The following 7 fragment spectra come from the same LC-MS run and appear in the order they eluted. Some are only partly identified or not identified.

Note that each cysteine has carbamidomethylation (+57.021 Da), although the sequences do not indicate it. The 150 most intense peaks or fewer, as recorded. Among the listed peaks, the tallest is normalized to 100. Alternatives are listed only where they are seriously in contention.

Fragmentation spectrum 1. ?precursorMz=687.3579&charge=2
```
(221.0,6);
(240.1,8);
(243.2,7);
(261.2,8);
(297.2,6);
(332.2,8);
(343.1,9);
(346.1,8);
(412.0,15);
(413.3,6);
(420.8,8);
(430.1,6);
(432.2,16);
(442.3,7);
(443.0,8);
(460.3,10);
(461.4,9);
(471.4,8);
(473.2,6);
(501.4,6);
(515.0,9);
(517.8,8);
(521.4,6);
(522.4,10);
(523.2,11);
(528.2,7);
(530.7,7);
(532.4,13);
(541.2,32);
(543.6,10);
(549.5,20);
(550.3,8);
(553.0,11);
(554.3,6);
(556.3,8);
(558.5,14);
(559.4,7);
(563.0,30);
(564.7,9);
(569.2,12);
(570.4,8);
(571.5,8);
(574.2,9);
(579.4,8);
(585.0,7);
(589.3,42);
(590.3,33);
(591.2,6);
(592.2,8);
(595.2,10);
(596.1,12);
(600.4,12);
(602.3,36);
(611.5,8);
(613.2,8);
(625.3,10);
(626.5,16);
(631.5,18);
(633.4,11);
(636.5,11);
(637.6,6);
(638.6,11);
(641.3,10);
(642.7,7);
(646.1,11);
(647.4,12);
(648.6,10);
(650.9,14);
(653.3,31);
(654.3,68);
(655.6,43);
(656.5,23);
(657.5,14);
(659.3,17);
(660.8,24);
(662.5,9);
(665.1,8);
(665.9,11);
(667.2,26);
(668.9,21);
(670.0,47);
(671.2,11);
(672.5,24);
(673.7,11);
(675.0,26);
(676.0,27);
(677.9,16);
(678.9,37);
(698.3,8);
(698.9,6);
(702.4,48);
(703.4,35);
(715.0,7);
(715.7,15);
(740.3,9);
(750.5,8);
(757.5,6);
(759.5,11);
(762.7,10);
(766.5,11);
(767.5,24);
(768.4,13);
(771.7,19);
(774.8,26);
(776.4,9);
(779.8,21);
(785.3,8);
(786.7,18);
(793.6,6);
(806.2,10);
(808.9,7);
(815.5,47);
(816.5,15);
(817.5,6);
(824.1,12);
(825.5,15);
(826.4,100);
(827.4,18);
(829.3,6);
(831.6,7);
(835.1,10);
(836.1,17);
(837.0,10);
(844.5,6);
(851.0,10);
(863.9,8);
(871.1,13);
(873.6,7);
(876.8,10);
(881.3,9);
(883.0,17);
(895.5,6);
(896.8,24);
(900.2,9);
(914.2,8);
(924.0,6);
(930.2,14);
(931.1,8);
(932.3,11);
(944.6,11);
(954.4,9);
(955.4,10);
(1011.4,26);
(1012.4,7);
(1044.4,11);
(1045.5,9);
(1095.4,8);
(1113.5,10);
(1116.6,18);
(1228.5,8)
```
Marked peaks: 261.2 is y2, 332.2 is y3, 460.3 is y4, 589.3 is y5, 702.4 is y6, 815.5 is y7, 944.6 is y8, 1116.6 is y10, 430.1 is b4, 672.5 is b6, 785.3 is b7, 1113.5 is b10, 243.2 is y2-H2O, 442.3 is y4-H2O, 240.1 is b2-H2O, 413.3 is b4-NH3, 541.2 is b5-H2O, 654.3 is b6-H2O, 767.5 is b7-H2O, 816.5 is y7 isotope
Peptide candidates:
#1 EQATQ(deam)IIEQANK - fairly confident
Stretches of unproven order: E1-Q2, A3-T4, N11-K12

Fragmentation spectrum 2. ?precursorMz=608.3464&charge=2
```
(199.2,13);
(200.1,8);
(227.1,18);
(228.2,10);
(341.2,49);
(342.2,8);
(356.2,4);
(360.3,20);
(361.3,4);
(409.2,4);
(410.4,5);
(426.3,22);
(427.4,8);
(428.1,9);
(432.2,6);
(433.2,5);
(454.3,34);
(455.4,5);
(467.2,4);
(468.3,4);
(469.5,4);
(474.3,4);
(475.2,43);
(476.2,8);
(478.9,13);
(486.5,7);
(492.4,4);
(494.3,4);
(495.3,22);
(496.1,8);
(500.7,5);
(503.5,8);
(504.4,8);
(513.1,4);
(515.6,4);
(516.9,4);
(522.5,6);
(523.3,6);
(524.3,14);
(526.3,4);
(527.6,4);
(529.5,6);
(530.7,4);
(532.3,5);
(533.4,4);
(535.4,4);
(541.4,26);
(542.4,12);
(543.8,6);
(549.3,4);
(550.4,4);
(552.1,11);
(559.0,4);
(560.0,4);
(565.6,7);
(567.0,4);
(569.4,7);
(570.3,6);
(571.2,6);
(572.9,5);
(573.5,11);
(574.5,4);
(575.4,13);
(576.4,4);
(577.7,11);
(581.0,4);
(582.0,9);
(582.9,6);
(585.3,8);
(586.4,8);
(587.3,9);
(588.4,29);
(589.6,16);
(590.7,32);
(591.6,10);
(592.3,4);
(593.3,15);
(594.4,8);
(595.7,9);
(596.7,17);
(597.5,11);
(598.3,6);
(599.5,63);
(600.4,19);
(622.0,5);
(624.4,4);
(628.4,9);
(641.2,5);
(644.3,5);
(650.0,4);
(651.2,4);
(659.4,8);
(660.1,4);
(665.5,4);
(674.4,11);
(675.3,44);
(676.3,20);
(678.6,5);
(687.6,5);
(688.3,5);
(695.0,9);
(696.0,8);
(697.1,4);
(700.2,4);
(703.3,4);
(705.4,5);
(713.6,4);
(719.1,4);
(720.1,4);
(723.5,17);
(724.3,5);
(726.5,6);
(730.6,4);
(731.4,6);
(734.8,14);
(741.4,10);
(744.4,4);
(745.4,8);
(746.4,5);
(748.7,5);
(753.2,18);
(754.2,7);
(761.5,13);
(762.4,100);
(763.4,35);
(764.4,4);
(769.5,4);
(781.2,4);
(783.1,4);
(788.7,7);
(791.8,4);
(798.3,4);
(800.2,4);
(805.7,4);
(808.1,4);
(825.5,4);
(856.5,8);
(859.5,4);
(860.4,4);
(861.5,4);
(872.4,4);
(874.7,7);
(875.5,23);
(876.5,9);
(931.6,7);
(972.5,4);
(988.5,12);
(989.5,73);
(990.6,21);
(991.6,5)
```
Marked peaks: 360.3 is y3, 475.2 is y4, 588.4 is y5, 675.3 is y6, 762.4 is y7, 875.5 is y8, 989.5 is y9, 495.3 is y9²⁺, 227.1 is b2, 341.2 is b3, 454.3 is b4, 541.4 is b5, 628.4 is b6, 741.4 is b7, 856.5 is b8, 745.4 is y7-NH3, 972.5 is y9-NH3, 524.3 is b5-NH3, 723.5 is b7-H2O, 199.2 is a2, 426.3 is a4, 599.5 is p-H2O²⁺, 361.3 is y3 isotope, 455.4 is b4 isotope, 476.2 is y4 isotope, 542.4 is b5 isotope, 676.3 is y6 isotope, 746.4 is y7-NH3 isotope, 763.4 is y7 isotope, 876.5 is y8 isotope, 990.6 is y9 isotope
Peptide candidates:
#1 IINISSIN(deam)GQR - confident
Stretches of unproven order: G9-R11

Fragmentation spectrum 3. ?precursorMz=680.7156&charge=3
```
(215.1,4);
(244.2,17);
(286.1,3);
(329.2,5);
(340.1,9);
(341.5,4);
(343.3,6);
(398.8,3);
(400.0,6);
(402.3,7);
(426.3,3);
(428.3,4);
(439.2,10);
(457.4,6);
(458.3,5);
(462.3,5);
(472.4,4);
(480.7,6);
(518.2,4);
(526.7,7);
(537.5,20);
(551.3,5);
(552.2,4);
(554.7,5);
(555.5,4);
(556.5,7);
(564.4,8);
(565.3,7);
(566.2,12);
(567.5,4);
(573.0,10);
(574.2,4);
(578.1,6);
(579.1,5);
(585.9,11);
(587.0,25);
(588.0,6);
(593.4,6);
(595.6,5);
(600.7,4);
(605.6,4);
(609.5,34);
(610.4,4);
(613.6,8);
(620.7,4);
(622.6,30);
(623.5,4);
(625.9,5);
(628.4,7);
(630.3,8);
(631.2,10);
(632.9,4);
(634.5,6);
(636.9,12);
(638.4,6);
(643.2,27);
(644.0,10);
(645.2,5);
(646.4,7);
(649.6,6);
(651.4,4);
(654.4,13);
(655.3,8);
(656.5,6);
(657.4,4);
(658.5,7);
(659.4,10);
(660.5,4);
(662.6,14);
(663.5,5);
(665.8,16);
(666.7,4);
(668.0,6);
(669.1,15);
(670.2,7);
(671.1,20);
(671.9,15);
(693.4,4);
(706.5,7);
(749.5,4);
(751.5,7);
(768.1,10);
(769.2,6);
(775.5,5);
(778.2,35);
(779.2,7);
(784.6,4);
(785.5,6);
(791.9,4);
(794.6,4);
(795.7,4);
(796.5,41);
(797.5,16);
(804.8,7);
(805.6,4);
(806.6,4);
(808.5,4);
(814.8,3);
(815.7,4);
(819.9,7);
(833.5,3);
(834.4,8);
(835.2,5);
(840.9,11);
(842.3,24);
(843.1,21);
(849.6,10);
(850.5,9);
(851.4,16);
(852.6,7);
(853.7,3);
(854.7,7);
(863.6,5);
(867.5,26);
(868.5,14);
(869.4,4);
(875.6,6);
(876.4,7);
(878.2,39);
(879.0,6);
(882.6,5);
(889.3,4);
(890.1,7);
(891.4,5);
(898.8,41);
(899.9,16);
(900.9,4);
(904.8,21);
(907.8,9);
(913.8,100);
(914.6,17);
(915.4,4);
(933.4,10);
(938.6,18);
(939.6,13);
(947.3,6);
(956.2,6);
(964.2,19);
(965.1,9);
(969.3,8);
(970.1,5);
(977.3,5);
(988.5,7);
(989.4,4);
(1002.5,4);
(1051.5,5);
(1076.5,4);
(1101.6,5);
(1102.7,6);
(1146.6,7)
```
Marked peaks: 244.2 is y2, 343.3 is y3, 472.4 is y4, 329.2 is b3, 457.4 is b4, 988.5 is b9, 1101.6 is b10, 587.0 is b11²⁺, 622.6 is b12²⁺, 849.6 is b16²⁺, 898.8 is b17²⁺, 851.4 is y8-NH3, 439.2 is b4-H2O, 938.6 is b18-H2O²⁺, 852.6 is y8-NH3 isotope, 989.4 is b9 isotope
Peptide candidates:
#1 VKTQVM(ox)DGLLAAN(deam)PIEVPK - fairly confident
Stretches of unproven order: V1-T3, V5-L9, N13-I15, P18-K19

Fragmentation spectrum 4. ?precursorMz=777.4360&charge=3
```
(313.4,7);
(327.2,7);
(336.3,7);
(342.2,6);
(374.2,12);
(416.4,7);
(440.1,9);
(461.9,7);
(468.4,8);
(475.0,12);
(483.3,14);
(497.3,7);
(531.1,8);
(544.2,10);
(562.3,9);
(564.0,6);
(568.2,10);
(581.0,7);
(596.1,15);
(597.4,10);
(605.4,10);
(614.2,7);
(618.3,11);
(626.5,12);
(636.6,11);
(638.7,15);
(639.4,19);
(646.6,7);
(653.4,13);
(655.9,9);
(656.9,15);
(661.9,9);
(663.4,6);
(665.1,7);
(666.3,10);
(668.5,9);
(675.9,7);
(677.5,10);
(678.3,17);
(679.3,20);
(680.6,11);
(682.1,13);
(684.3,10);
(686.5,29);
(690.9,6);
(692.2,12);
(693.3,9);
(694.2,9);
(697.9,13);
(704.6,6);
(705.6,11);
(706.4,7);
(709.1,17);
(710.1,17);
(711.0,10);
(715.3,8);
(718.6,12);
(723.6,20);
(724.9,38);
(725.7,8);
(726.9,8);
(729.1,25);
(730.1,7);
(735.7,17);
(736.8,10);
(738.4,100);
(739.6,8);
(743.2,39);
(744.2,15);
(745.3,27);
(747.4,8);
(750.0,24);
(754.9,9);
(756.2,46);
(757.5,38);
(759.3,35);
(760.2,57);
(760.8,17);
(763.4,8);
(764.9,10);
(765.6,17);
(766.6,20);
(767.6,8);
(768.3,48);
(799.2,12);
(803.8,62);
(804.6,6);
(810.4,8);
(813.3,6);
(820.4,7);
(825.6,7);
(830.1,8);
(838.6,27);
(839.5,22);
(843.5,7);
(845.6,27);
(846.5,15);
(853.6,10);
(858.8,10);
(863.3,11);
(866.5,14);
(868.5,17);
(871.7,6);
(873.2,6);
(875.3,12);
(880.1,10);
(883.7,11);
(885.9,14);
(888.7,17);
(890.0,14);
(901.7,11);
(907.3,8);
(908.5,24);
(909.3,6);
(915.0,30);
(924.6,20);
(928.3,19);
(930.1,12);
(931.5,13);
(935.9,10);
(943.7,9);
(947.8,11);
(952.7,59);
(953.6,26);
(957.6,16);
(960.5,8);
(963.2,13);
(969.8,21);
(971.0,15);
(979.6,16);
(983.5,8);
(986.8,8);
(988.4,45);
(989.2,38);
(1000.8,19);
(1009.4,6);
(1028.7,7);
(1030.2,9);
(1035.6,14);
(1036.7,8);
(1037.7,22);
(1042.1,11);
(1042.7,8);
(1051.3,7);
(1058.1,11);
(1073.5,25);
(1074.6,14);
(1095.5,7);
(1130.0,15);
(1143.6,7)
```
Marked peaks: 374.2 is y3, 803.8 is y15²⁺, 924.6 is y18²⁺, 988.4 is y20²⁺, 483.3 is b6, 653.4 is b8, 838.6 is b11, 743.2 is b17²⁺, 820.4 is b11-H2O
Peptide candidates:
#1 LAAVAGAVAGGYAGNKIQ(deam)ETLQAR - doubtful
#2 LAAVAGAVAGGYAGNKIQETLQ(deam)AR - doubtful
#3 LAAVAGAVAGGYAGNKIQETLQAR picked at isotope +1 - doubtful
#4 LAAVAGAVAGGYAGN(deam)KIQETLQAR - doubtful

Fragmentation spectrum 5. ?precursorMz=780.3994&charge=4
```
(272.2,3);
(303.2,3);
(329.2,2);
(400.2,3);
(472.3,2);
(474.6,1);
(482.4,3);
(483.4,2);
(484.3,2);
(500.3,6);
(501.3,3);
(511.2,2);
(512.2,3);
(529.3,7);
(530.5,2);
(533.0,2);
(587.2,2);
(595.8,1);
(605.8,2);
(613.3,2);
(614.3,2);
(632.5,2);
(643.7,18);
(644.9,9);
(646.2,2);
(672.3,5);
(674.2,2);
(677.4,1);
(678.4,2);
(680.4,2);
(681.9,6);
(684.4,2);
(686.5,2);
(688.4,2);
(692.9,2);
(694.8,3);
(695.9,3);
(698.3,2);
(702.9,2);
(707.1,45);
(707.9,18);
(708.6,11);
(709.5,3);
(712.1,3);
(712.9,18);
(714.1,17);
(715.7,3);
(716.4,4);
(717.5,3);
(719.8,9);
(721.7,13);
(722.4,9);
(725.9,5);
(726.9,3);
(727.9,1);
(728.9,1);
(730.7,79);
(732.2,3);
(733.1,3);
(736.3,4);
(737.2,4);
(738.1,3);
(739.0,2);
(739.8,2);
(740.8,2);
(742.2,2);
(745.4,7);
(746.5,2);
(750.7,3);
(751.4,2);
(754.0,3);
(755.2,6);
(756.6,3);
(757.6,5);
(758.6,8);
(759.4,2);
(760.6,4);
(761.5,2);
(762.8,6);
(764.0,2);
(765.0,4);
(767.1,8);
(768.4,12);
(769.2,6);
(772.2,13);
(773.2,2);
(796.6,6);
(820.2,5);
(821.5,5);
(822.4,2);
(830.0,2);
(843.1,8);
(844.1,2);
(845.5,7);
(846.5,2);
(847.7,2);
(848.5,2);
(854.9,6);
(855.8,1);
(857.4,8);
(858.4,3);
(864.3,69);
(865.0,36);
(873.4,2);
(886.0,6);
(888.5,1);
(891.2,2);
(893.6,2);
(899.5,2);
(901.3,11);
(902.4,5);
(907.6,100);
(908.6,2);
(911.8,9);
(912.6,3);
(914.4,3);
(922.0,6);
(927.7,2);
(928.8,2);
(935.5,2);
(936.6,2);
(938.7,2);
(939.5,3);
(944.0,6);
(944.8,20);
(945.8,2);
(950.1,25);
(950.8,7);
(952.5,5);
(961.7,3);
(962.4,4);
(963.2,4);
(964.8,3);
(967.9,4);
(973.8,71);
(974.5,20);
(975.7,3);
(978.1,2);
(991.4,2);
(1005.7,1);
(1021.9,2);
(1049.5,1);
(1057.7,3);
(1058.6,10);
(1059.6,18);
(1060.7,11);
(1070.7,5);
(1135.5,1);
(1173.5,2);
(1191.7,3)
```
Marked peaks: no ion series assigned
Peptide candidates: no peptide assigned

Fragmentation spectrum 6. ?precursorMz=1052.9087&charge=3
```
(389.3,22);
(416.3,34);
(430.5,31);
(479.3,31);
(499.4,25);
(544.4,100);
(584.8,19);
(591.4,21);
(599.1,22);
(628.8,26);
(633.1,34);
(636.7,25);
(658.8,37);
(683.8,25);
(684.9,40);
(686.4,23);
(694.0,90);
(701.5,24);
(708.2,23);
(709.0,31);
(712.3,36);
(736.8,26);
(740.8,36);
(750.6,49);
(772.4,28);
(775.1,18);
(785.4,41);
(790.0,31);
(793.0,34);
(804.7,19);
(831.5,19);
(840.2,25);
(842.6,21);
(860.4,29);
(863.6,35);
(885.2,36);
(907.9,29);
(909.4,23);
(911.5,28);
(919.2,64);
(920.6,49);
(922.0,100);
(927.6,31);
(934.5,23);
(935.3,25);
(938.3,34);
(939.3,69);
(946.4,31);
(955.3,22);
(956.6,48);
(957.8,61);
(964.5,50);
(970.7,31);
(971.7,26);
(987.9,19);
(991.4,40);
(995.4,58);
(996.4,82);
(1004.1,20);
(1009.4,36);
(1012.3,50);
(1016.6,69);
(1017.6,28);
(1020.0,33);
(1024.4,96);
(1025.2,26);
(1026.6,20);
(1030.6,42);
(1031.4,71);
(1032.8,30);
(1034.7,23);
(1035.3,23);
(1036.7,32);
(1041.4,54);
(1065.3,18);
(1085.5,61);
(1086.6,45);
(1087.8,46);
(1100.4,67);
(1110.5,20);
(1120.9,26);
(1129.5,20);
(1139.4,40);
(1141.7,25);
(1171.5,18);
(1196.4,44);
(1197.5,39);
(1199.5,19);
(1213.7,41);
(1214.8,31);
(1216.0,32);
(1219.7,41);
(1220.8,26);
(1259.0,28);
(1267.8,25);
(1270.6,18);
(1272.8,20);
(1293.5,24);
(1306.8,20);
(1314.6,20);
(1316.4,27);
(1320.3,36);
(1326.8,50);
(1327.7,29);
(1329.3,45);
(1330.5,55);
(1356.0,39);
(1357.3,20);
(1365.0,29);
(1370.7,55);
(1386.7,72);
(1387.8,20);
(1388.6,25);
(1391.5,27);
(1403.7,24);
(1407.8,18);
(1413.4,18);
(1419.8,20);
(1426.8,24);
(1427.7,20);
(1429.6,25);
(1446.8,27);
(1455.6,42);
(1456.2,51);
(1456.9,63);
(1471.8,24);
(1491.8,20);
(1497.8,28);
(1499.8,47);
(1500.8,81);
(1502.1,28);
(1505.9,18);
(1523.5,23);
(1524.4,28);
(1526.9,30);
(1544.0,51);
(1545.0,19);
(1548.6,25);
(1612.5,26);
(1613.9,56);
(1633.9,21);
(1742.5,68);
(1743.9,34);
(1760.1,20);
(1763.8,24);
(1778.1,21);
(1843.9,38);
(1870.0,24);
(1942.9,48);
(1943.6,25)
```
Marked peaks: 416.3 is y4, 544.4 is y5, 956.6 is y9, 1085.5 is y10, 1213.7 is y11, 1326.8 is y12, 772.4 is y14²⁺, 885.2 is y16²⁺, 920.6 is y17²⁺, 1030.6 is b10, 1386.7 is b13, 694.0 is b13²⁺, 1499.8 is b14, 750.6 is b14²⁺, 1100.4 is b20²⁺, 1455.6 is b27²⁺, 1026.6 is b19-H2O²⁺, 1086.6 is y10 isotope, 1214.8 is y11 isotope, 1327.7 is y12 isotope, 1387.8 is b13 isotope
Peptide candidates:
#1 SVLEAENSAEREALLESLQEGQQVKGIVK picked at isotope +2 - fairly confident
Stretches of unproven order: S1-E10, R11-E12, E16-S17, G21-V24, G26-I27, V28-K29

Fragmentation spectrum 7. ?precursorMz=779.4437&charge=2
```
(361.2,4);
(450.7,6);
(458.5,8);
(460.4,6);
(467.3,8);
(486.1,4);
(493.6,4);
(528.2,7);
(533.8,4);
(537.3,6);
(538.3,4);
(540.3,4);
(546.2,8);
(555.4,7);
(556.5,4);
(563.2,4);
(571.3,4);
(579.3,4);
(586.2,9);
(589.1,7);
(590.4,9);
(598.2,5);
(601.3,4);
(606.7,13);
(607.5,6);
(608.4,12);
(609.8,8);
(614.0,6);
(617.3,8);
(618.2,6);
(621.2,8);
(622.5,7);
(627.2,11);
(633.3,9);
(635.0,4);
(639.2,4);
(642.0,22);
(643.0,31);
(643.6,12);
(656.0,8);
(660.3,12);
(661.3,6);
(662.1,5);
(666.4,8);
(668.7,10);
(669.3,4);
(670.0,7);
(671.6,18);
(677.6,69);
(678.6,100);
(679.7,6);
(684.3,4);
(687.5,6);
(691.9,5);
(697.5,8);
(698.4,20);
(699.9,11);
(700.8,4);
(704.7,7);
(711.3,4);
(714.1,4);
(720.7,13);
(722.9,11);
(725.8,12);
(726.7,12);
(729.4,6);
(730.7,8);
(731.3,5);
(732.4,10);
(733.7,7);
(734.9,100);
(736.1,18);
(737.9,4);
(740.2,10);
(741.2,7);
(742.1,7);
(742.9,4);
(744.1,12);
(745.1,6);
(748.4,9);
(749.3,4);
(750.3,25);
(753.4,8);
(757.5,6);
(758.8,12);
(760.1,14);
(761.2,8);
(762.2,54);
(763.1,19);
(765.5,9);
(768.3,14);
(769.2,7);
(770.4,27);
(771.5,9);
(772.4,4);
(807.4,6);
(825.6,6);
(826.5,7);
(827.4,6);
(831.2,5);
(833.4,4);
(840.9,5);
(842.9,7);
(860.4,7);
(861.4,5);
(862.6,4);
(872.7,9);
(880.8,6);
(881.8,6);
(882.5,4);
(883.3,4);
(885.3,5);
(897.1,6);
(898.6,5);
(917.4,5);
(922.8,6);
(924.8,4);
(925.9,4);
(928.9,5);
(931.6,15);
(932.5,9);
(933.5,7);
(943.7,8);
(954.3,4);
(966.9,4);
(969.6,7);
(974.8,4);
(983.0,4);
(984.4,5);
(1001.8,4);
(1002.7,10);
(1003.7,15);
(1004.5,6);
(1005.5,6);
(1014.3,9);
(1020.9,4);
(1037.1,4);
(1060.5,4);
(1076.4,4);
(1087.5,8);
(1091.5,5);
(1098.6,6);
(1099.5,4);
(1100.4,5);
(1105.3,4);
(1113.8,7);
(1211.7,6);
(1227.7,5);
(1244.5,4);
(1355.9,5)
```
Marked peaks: 460.4 is y4, 660.3 is y6, 860.4 is y8, 931.6 is y9, 1002.7 is y10, 678.6 is y13²⁺, 555.4 is b5, 697.5 is b7, 826.5 is b8, 537.3 is b5-H2O, 608.4 is b6-H2O, 661.3 is y6 isotope, 861.4 is y8 isotope, 932.5 is y9 isotope
Peptide candidates:
#1 SLLQLAAEAAELAEK picked at isotope +1 - confident
Stretches of unproven order: S1-L2, L3-L5, A10-E11, L12-K15

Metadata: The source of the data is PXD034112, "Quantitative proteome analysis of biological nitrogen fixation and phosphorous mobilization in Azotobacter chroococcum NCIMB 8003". Conditions of this sample: organism: Azotobacter chroococcum; strain: NCIMB 8003; material: cells. Protease used: trypsin. MS instrument: Orbitrap Fusion | fragmentation: CID. Fragments were measured at unit resolution, so match them within 0.5 m/z.